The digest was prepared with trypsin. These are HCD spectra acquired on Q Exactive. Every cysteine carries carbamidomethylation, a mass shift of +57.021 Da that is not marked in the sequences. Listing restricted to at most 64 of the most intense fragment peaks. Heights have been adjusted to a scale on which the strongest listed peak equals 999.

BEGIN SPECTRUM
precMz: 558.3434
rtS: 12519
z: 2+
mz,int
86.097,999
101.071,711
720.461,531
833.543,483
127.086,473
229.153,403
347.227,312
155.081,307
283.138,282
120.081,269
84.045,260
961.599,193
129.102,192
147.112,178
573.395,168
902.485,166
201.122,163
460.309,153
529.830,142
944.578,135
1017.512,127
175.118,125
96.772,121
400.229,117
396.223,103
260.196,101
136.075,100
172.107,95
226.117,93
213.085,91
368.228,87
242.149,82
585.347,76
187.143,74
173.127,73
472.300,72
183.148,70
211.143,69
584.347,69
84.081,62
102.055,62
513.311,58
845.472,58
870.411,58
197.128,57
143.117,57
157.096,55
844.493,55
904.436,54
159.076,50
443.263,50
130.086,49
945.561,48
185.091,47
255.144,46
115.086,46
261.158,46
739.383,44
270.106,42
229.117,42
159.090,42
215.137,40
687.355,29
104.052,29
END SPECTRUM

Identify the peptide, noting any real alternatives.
{"GPQLFLLSLK": "99%"}

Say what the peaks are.
147.112 [y_1]; 260.196 [y_2]; 347.227 [y_3]; 460.309 [y_4]; 573.395 [y_5]; 720.461 [y_6]; 833.543 [y_7]; 961.599 [y_8]; 529.830 [y_9^2+]; 155.081 [b_2]; 283.138 [b_3]; 396.223 [b_4]; 129.102 [y_1-H2O]; 130.086 [y_1-NH3]; 944.578 [y_8-NH3]; 472.300 [y_8-H2O^2+]; 127.086 [a_2]; 255.144 [a_3]; 368.228 [a_4]; 173.127 [int LS-CO]; 201.122 [int LS]; 226.117 [int PQ]; 242.149 [int QL]; 261.158 [int LF]; 84.045 [imm(Q-NH3)]; 84.081 [imm(K-NH3)]; 86.097 [imm(L/I)]; 101.071 [imm(Q)]; 120.081 [imm(F)]

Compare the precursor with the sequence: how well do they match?
Taking 558.3448 as the calculated m/z, the error equals -2.5 ppm.